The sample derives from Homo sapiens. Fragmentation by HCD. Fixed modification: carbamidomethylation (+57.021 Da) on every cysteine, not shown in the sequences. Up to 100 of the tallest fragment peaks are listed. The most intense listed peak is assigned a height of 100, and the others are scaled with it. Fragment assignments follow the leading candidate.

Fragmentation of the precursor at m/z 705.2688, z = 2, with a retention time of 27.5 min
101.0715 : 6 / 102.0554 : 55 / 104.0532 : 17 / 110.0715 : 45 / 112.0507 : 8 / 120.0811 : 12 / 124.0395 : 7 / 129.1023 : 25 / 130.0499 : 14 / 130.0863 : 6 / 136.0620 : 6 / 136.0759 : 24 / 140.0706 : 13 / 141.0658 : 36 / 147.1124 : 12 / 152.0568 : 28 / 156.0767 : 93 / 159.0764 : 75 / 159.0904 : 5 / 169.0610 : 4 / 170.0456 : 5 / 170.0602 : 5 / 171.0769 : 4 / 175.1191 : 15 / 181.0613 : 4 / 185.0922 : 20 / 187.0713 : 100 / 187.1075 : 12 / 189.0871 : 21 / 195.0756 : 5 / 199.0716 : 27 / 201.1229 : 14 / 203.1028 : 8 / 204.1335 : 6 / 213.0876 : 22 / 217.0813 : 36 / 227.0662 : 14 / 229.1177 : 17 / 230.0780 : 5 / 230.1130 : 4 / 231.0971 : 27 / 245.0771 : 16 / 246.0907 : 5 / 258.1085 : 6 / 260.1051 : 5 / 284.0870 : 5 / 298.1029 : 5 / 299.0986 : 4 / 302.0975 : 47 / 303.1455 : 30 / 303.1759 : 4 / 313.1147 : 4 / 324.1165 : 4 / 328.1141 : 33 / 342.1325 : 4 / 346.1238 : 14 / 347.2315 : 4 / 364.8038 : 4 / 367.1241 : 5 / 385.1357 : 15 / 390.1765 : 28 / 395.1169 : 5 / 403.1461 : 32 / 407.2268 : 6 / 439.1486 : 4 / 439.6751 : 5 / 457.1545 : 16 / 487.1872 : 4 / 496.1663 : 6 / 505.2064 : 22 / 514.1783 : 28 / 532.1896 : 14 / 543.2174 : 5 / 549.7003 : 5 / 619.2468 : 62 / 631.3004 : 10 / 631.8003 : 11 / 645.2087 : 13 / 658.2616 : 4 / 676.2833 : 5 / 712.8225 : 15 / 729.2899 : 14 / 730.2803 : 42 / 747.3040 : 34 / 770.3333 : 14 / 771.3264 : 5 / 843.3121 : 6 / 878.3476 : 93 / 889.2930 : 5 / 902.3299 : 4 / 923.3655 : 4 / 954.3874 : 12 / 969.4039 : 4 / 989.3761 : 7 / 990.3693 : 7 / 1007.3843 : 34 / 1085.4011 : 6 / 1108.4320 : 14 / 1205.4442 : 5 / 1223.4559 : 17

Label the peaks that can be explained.
y1 +H = 156.0767, y2 +F = 303.1455, y3 +S = 390.1765, y4 +D = 505.2064, y5 +N = 619.2468, y6 +Q = 747.3040, y7 +M = 878.3476, y7 2+ = 439.6751, y8 +E = 1007.3843, y9 +T = 1108.4320, y10 +D = 1223.4559, b2 +GE = 187.0713, b3 +D = 302.0975, b4 +T = 403.1461, b5 +E = 532.1896, y4-H2O = 487.1872, y6-H2O = 729.2899, y6-NH3 = 730.2803, y8-H2O = 989.3761, y8-NH3 = 990.3693, y10-H2O = 1205.4442, b2-H2O = 169.0610, b3-H2O = 284.0870, b4-H2O = 385.1357, b5-H2O = 514.1783, a2 = 159.0764, internal-DT-CO = 189.0871, internal-DT-H2O = 199.0716, internal-TE-CO = 203.1028, internal-TE-H2O = 213.0876, internal-DT = 217.0813, internal-ED-H2O = 227.0662, internal-ND = 230.0780, internal-TE = 231.0971, internal-ED = 245.0771, internal-MQ = 260.1051, internal-EDT-H2O = 328.1141, internal-EDT = 346.1238, Imm-Q = 101.0715, Imm-E = 102.0554, Imm-M = 104.0532, Imm-H = 110.0715, Imm-F = 120.0811

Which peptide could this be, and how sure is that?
{"GEDTEMQNDSFH": 0.99}